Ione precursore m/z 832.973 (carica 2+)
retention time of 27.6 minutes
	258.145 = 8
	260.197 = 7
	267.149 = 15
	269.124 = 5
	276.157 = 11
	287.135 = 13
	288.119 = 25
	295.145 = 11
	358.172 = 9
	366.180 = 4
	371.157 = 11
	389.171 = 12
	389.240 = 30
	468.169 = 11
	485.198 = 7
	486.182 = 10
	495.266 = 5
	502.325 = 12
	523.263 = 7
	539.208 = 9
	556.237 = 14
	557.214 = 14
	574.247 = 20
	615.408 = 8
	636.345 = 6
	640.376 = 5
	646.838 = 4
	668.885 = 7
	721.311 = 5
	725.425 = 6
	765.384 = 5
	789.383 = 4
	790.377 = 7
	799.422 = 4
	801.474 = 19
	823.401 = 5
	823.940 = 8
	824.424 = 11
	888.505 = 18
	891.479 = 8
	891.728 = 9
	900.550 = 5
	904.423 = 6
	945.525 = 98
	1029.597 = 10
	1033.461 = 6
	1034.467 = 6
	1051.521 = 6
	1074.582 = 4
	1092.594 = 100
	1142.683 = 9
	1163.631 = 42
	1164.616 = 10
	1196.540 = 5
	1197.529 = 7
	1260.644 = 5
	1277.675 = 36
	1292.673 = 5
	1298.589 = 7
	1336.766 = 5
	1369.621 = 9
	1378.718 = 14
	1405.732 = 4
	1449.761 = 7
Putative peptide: TNIGHLESAAGIAGIIK
Estimated confidence: 90%
Chemical formula: C73H125N21O23
Bond coverage: 10 of 16
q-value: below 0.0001
Protein match: Polyketide synthase type I (MXAN_4529, Q1D3S6)
Neutral mass: 1663.931 Da
Order not shown by the fragments: T1-N2, S8-G11, A13-G14, I16-K17
What each peak is: {"1029.60": "y11", "1164.62": "b12", "1142.68": "y12", "668.89": "y14^2", "523.26": "b5", "260.20": "y2", "636.35": "b6", "1051.52": "b11", "725.43": "y15^2", "640.38": "y13^2", "1292.67": "b14", "900.55": "y10", "765.38": "b7", "1336.77": "y14", "495.27": "a5", "646.84": "b14^2", "1405.73": "b15"}

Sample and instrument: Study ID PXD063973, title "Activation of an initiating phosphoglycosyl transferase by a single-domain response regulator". Species of origin: Myxococcus xanthus DK 1622. Experimental condition: strain: DK1622 background; material: cells. The proteins underwent trypsin digestion. Acquisition details: instrument Orbitrap Exploris 480, fragmentation HCD.